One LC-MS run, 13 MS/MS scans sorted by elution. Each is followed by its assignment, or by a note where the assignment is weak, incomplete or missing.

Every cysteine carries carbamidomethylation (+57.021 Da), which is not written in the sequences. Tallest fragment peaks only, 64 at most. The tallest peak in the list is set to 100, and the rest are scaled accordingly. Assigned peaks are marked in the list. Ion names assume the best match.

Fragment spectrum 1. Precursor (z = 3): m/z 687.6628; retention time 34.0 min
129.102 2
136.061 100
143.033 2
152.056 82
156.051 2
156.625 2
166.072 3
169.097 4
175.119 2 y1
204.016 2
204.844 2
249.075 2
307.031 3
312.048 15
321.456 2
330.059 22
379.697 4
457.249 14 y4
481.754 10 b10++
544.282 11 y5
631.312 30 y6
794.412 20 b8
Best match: RPPGPTTSPASTS[+79.9663]LSSPGQR
Assignment confidence: outside chance
Not ruled out: RPPGPTTSPAS[+79.9663]TSLSSPGQR, outside chance; RPPGPTTSPAST[+79.9663]SLSSPGQR, outside chance
The site of the modification is ambiguous.

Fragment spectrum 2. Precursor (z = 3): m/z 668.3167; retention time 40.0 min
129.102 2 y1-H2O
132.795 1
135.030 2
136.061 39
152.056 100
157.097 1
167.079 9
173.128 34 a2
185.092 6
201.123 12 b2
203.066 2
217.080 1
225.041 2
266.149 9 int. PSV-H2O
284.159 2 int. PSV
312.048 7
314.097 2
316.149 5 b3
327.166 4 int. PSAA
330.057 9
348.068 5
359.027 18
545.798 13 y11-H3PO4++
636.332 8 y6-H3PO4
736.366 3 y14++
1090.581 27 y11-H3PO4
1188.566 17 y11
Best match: SLDSEPSVPSAAKPPS[+79.9663]PEK
Assignment confidence: probable

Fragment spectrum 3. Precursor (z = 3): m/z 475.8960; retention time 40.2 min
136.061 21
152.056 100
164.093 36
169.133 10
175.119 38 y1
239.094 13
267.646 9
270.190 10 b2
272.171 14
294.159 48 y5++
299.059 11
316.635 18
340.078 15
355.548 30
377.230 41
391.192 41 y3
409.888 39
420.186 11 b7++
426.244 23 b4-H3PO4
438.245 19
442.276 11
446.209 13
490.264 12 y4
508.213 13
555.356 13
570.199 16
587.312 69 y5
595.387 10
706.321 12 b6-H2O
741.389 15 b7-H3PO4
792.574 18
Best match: RLSS[+79.9663]LSDPVSER
Assignment confidence: uncertain
Not ruled out: RLS[+79.9663]SLSDPVSER, outside chance; RLSSLS[+79.9663]DPVSER, outside chance
The site of the modification is ambiguous.

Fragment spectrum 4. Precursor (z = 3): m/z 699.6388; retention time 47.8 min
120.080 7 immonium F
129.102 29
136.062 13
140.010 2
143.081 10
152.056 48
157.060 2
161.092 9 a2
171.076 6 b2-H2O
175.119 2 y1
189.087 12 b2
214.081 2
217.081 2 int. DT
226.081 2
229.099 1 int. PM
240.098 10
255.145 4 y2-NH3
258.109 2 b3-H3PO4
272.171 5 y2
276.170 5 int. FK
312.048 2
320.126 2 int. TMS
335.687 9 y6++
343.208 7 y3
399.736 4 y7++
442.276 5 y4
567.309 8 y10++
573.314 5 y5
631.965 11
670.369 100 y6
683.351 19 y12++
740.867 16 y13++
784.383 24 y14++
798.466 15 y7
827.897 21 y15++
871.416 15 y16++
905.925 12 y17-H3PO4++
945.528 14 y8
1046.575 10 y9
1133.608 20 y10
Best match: STS[+79.9663]SSSDTMSTFKPMVAPR
Assignment confidence: probable
Not ruled out: STSS[+79.9663]SSDTMSTFKPMVAPR, outside chance
The site of the modification is ambiguous.

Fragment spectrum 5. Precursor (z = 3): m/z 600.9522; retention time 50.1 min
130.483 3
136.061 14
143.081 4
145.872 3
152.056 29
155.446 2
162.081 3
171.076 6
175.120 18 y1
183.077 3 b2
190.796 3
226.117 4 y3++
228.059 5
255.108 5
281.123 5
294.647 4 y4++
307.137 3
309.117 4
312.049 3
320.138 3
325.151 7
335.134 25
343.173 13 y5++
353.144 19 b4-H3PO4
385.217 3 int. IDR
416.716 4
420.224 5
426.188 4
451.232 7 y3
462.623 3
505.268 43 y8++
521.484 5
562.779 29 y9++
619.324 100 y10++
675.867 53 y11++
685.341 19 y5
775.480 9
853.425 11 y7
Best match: [-17.0265]-QAS[+79.9663]TLIDRPAPHFER
Assignment confidence: favoured
Not ruled out: [-17.0265]-QAST[+79.9663]LIDRPAPHFER, outside chance
The site of the modification is ambiguous.

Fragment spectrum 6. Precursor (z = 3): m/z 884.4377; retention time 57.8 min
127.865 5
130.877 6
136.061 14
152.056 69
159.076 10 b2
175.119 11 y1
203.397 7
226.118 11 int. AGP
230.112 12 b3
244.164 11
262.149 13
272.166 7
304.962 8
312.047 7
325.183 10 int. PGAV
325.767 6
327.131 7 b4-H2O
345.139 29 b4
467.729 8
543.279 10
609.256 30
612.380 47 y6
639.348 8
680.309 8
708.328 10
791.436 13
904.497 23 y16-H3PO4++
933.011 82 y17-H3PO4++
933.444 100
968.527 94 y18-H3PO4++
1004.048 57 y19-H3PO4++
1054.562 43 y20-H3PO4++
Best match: TGADTTAAGPLFQQRPYPS[+79.9663]PGAVLR
Assignment confidence: probable

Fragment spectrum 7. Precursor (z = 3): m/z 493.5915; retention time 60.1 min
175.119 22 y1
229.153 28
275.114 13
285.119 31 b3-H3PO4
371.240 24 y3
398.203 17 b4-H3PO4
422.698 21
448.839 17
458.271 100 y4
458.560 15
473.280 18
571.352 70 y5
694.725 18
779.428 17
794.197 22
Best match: SQS[+79.9663]LPTTLLSPVR
Assignment confidence: uncertain
Not ruled out: S[+79.9663]QSLPTTLLSPVR, uncertain
The site of the modification is ambiguous.

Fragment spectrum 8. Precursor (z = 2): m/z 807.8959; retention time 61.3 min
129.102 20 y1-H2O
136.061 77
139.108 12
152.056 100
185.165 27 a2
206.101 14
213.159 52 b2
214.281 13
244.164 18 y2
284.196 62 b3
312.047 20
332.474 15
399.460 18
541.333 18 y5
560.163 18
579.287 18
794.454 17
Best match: IVALMDTYS[+79.9663]PSLPK
Assignment confidence: favoured
Not ruled out: IVALMDT[+79.9663]YSPSLPK, outside chance
The site of the modification is ambiguous.

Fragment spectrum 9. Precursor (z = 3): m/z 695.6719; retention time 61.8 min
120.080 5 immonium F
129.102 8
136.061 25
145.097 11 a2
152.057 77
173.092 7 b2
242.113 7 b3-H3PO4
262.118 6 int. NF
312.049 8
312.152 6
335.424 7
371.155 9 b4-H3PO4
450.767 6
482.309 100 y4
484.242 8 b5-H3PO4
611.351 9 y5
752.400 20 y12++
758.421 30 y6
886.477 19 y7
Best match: TAS[+79.9663]EINFDKLQFEPPLR
Assignment confidence: probable
Not ruled out: T[+79.9663]ASEINFDKLQFEPPLR, outside chance
The site of the modification is ambiguous.

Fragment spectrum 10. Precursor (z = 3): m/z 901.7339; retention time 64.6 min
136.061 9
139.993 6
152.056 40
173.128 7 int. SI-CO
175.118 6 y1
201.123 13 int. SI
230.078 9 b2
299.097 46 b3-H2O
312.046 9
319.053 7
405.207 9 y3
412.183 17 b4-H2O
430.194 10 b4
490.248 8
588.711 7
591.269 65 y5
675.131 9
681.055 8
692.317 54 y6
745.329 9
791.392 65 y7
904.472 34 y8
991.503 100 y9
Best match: DNSISPESDVDTAS[+79.9663]TISLVTGETER
Assignment confidence: outside chance
Not ruled out: DNSISPES[+79.9663]DVDTASTISLVTGETER, outside chance; DNSISPESDVDTAST[+79.9663]ISLVTGETER, outside chance; DNSISPESDVDT[+79.9663]ASTISLVTGETER, outside chance
The site of the modification is ambiguous.

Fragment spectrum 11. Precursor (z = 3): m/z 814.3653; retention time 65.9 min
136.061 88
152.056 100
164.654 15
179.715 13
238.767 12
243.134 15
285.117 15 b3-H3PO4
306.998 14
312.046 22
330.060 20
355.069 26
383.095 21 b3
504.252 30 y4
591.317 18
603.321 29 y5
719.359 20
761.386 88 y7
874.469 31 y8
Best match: NST[+79.9663]PFMAEHLEETLSAVTNNR
Assignment confidence: uncertain
Not ruled out: NS[+79.9663]TPFMAEHLEETLSAVTNNR, uncertain
The site of the modification is ambiguous.

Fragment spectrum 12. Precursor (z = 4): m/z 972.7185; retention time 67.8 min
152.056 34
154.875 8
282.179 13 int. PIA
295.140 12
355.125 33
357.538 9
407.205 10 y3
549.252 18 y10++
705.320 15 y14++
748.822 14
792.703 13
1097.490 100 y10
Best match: ENSGSSSIGIPIAVPTPS[+79.9663]PPTIGPAAPGSAPGSQYGTMTR
Assignment confidence: outside chance
Not ruled out: ENSGSSSIGIPIAVPT[+79.9663]PSPPTIGPAAPGSAPGSQYGTMTR, outside chance; ENSGSSS[+79.9663]IGIPIAVPTPSPPTIGPAAPGSAPGSQYGTMTR, outside chance; ENSGS[+79.9663]SSIGIPIAVPTPSPPTIGPAAPGSAPGSQYGTMTR, outside chance
The site of the modification is ambiguous.

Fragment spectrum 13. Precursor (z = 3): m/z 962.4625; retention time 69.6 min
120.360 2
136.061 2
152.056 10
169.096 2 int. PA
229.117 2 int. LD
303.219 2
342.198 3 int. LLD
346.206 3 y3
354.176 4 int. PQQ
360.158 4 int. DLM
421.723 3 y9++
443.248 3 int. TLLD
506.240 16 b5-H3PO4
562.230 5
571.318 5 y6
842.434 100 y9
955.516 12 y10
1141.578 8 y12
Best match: EHGS[+79.9663]LPQQTTLLDLMDALPSSGPAAQK
Assignment confidence: outside chance
Not ruled out: EHGSLPQQTT[+79.9663]LLDLMDALPSSGPAAQK, outside chance; EHGSLPQQT[+79.9663]TLLDLMDALPSSGPAAQK, outside chance
The site of the modification is ambiguous.

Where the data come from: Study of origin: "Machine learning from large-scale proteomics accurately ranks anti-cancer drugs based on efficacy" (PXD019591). Sample origin: Homo sapiens. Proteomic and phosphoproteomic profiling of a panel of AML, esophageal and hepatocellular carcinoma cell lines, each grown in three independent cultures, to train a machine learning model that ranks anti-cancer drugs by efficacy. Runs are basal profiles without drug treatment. Proteins were digested with trypsin. Mass spectrometer used: Q Exactive Plus.